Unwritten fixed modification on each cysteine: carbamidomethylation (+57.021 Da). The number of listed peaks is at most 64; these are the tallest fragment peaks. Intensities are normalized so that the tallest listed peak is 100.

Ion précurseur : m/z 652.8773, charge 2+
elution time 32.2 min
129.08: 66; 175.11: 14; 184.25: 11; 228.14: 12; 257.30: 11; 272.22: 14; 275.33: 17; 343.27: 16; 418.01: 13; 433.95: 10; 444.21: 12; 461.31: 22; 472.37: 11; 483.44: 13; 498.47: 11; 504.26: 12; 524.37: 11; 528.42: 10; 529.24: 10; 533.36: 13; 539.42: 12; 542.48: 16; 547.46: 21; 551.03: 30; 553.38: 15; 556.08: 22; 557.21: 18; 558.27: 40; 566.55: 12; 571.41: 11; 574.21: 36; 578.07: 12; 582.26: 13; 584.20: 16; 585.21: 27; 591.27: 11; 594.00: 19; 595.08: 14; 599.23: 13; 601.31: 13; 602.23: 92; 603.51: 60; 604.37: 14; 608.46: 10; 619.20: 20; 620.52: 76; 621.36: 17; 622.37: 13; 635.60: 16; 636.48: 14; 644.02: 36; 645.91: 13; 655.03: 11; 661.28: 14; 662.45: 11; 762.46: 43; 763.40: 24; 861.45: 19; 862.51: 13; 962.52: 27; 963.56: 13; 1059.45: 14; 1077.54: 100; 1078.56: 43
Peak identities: 129.08 = y1-H2O; 228.14 = b2; 275.33 = y2; 343.27 = b3; 444.21 = b4; 461.31 = y4; 539.42 = y10^2; 574.21 = y5; 603.51 = y11^2; 644.02 = precursor-H2O^2; 661.28 = y6; 762.46 = y7; 763.40 = y7+i; 861.45 = y8; 862.51 = y8+i; 962.52 = y9; 963.56 = y9+i; 1077.54 = y10; 1078.56 = y10+i
Putative IDs: {"VKDTVTSLSVQK": 0.99}
Modified residues: none | Calculated mass: 1303.7347 Da | Precursor error: +4.1 ppm | Explained intensity: 42% | Cleavages seen: 9 of 11 | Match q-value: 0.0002 | Observed mass: 1303.740 Da | Order not fixed by the main ion series: S9-V10, Q11-K12

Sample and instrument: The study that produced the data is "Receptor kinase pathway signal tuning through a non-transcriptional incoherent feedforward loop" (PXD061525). Taxonomy: Arabidopsis thaliana. Sample details: treatment: CLE45 peptide; material: roots; dose: 20 nM; time: 3 h treatment; extract: anti-GFP immunoprecipitate, gel lane 15-250 kDa. The digesting enzyme was trypsin. These spectra were measured on Orbitrap Fusion. Fragment tolerance: 0.5 m/z.